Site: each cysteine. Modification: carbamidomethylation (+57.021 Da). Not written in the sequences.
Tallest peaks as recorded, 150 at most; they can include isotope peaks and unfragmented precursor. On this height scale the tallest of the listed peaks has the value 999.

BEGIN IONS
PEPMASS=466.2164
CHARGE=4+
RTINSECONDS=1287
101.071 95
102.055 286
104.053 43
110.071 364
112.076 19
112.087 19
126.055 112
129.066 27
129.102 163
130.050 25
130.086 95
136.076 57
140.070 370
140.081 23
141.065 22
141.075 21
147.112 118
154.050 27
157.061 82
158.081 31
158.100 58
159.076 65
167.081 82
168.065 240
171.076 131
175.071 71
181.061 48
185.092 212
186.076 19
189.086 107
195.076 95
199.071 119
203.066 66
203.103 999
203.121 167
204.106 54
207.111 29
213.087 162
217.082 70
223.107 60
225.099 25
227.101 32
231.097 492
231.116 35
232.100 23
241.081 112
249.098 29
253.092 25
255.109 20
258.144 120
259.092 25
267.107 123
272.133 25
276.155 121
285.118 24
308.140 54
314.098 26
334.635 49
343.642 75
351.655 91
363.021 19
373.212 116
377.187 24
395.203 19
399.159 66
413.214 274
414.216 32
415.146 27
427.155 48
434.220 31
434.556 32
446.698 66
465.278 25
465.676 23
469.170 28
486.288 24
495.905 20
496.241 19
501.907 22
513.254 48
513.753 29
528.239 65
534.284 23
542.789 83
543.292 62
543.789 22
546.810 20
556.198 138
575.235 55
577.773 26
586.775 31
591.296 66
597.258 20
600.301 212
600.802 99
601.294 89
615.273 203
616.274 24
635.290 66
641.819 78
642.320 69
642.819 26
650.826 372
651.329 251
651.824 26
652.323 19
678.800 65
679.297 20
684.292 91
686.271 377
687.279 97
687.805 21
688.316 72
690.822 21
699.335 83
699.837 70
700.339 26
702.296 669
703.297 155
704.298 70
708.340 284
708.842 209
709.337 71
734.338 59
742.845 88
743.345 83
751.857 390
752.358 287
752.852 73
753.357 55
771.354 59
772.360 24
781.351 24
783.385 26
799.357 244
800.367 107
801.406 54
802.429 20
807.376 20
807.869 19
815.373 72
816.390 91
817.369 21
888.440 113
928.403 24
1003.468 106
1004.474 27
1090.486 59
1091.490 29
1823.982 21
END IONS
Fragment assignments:
m/z 102.055: Imm-E
m/z 110.071: Imm-H
m/z 112.087: Imm-R-17
m/z 129.102: y(1)-18
m/z 130.086: y(1)-17
m/z 147.112: y(1)
m/z 157.061: internal-SS-18
m/z 175.071: internal-SS
m/z 189.086: internal-ES-28
m/z 199.071: internal-ES-18
m/z 203.066: internal-SD
m/z 203.103: a(2)
m/z 204.106: a(2)+i
m/z 207.111: y(3)(2+)
m/z 213.087: b(2)-18
m/z 217.082: internal-ES
m/z 225.099: internal-DH-28
m/z 231.097: b(2)
m/z 232.100: b(2)+i
m/z 241.081: internal-EE-18
m/z 249.098: internal-HE-18
m/z 253.092: internal-DH
m/z 258.144: y(2)-18
m/z 259.092: internal-EE
m/z 267.107: internal-HE
m/z 272.133: internal-DR
m/z 276.155: y(2)
m/z 308.140: y(5)(2+)
m/z 351.655: y(6)(2+)
m/z 395.203: y(3)-18
m/z 413.214: y(3)
m/z 414.216: y(3)+i
m/z 427.155: internal-SSDH
m/z 434.220: y(11)(3+)
m/z 434.556: y(11)(3+)+i
m/z 469.170: internal-SDHE
m/z 528.239: y(4)
m/z 542.789: y(9)(2+)
m/z 543.292: y(9)(2+)+i
m/z 543.789: y(9)(2+)+2i
m/z 591.296: y(10)-18(2+)
m/z 597.258: y(5)-18
m/z 600.301: y(10)(2+)
m/z 600.802: y(10)(2+)+i
m/z 615.273: y(5)
m/z 616.274: y(5)+i
m/z 641.819: y(11)-18(2+)
m/z 642.320: y(11)-18(2+)+i
m/z 642.819: y(11)-18(2+)+2i
m/z 650.826: y(11)(2+)
m/z 651.329: y(11)(2+)+i
m/z 684.292: y(6)-18
m/z 699.335: y(12)-18(2+)
m/z 699.837: y(12)-18(2+)+i
m/z 700.339: y(12)-18(2+)+2i
m/z 708.340: y(12)(2+)
m/z 708.842: y(12)(2+)+i
m/z 709.337: y(12)(2+)+2i
m/z 742.845: y(13)-18(2+)
m/z 743.345: y(13)-18(2+)+i
m/z 751.857: y(13)(2+)
m/z 752.358: y(13)(2+)+i
m/z 752.852: y(13)(2+)+2i
m/z 753.357: y(13)(2+)+3i
m/z 807.376: y(14)-18(2+)
Peptide call: TEESDTDRLLSSDHEK, 99%
Modifications: none
Calculated monoisotopic mass: 1860.8337 Da
Precursor mass error: +1.5 ppm
Matched intensity: 57%
From protein: Growth hormone receptor (GHR, P10912)
Stretches of unproven order: T1-E2, R8-L10

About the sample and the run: Organism: Homo sapiens. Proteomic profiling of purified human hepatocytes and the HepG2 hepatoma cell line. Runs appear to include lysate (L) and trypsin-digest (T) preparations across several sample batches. Sample conditions: method: Q Exactive, LC-MS/MS. Protein cleavage by trypsin. Fragmentation method: HCD.